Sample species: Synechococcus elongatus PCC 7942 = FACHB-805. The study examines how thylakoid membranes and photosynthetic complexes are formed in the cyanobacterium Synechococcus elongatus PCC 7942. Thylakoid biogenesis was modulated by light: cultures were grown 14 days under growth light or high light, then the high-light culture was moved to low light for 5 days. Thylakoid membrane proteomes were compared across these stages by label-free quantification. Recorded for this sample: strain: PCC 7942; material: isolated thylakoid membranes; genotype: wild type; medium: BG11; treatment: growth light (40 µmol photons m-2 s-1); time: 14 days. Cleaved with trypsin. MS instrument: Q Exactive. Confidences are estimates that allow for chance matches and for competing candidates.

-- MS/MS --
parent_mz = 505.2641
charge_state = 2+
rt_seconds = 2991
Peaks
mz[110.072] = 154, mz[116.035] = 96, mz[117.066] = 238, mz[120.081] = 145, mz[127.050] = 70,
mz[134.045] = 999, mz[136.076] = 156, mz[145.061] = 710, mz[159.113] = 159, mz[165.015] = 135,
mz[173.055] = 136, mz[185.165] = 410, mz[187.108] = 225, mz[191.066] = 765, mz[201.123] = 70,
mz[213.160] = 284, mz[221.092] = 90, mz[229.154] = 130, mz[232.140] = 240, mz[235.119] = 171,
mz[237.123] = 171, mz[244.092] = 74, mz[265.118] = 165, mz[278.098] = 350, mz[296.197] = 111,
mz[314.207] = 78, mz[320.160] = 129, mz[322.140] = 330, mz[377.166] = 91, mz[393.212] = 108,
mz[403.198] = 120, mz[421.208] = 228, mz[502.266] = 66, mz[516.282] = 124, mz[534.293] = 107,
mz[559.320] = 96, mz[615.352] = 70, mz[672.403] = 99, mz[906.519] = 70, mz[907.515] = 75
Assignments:
y1+ +D: 134.045
y2+ +G: 191.066
y3+ +S: 278.098
y4+ +V: 377.166
b2+ +LV: 213.160
b3+ +T: 314.207
b5+ +YG: 534.293
y1-H2O+: 116.035
y2-H2O+: 173.055
b3-H2O+: 296.197
b5-H2O+: 516.282
b6-H2O+: 615.352
a2+: 185.165
internal SG-CO: 117.066
internal SG-H2O: 127.050
internal SG: 145.061
internal VS-CO: 159.113
internal VS: 187.108
internal VT: 201.123
internal YG: 221.092
internal TY-CO: 237.123
internal TY: 265.118
internal YGV: 320.160
internal TYG: 322.140
internal VTYG: 421.208
immonium Y: 136.076
Plausible peptides:
- LVTYGVVSGD: 0.99
Modifications: none; Elemental formula: C45H72N10O16; Precursor error: +0.9 ppm; Matched intensity: 79%; Protein match: Allophycocyanin alpha chain (apcA, P06112); Termini: one end was not made by the enzyme; Order not shown by the fragments: L1-V2, Y4-G5